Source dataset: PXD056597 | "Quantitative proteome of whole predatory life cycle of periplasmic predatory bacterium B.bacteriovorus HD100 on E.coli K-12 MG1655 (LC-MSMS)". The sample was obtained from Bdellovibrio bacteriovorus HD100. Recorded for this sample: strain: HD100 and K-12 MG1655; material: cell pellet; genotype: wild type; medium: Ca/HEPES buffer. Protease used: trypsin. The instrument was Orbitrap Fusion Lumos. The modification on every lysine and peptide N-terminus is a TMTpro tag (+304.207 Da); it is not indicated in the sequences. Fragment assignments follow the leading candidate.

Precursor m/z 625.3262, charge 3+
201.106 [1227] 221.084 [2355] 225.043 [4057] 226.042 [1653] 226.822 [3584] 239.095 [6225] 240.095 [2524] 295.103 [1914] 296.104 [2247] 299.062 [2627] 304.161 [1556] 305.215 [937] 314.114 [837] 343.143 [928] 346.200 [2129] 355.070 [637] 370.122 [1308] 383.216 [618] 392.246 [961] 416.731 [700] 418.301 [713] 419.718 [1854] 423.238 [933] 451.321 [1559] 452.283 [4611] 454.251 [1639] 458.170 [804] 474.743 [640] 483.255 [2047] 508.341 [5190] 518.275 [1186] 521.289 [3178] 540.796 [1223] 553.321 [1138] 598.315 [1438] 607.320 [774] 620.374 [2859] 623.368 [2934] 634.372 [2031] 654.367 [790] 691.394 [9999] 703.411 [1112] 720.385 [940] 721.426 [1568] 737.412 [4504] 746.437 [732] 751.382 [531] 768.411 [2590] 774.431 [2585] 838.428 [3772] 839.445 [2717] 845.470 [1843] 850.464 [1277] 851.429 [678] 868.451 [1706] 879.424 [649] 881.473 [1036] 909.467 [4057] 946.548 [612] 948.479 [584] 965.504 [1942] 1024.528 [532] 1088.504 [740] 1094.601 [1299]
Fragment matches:
- 305.215: tag ion
- 343.143: int PMN
- 392.246: b1
- 451.321: y1
- 458.170: int PMND
- 474.743: y6-NH3²⁺
- 483.255: y6²⁺
- 508.341: y2
- 521.289: b2
- 623.368: y3
- 634.372: b3
- 691.394: b4
- 720.385: y4-NH3
- 737.412: y4
- 774.431: b5-CH4SO
- 838.428: b5
- 845.470: b6-CH4SO
- 851.429: y5-NH3
- 868.451: y5
- 881.473: a6
- 909.467: b6
- 948.479: y6-NH3
- 965.504: y6
First choice: SELGM[Oxidation]APMNDGK
Assignment confidence: 0.99
Other contenders: none close
Elemental formula: C66[13C]14H134N16[15N]4O26S2
Theoretical neutral mass: 1872.9571 Da
Explained intensity: 44%
Bonds covered: 11 of 11
Measured neutral mass: 1872.957 Da
Likely interfering peptide: FPATENAANTVAHAR, 3+, precursor 625.33. Ions: y3 383.216, y4 454.251, y5 553.321, b3 620.374, y6 654.367, y7 768.411, y8 839.445, b5 850.464, y10 1024.528